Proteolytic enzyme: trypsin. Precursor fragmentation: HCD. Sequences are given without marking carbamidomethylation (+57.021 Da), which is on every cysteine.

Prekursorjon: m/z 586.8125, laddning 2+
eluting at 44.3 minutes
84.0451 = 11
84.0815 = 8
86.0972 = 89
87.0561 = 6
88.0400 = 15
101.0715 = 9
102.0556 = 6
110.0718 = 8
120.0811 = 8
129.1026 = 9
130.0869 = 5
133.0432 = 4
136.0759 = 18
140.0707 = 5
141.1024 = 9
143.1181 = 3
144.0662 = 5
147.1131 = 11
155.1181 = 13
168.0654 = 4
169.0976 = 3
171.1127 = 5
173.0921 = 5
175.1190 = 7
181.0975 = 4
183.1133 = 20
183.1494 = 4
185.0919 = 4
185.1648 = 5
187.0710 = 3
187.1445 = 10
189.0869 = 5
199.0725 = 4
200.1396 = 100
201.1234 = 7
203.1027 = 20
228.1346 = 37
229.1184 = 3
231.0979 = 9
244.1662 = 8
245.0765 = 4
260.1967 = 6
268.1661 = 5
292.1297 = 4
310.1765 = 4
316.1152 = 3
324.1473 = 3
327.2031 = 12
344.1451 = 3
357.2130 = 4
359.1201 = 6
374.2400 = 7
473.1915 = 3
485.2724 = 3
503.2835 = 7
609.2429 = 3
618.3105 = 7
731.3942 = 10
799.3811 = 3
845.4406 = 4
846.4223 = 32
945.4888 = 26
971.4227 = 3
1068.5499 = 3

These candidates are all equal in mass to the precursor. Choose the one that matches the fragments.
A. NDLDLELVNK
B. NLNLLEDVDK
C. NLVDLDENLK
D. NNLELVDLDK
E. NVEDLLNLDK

Choose C, NLVDLDENLK. Matches among the b and y ions: 1 for A, 3 for B, 11 for C, 1 for D and 1 for E.

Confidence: confident, 99%
Peak labels:
  200.1396 a2
  86.0972 imm. L/I
  228.1346 b2
  846.4223 y7
  945.4888 y8
  88.0400 imm. D
  327.2031 b3
  84.0451 imm. E-H2O
  147.1131 y1
  731.3942 y6
  129.1026 y1-H2O
  84.0815 imm. K-NH3
  618.3105 y5
  503.2835 y4
  201.1234 int DL-CO
  374.2400 y3
  102.0556 imm. E
  260.1967 y2
  359.1201 int DEN
  87.0561 a1
  130.0869 y1-NH3
  245.0765 int DE
  310.1765 b3-NH3
  357.2130 y3-NH3
  344.1451 int DLD
  485.2724 y4-H2O
  473.1915 int DLDE
  229.1184 int DL
  799.3811 b7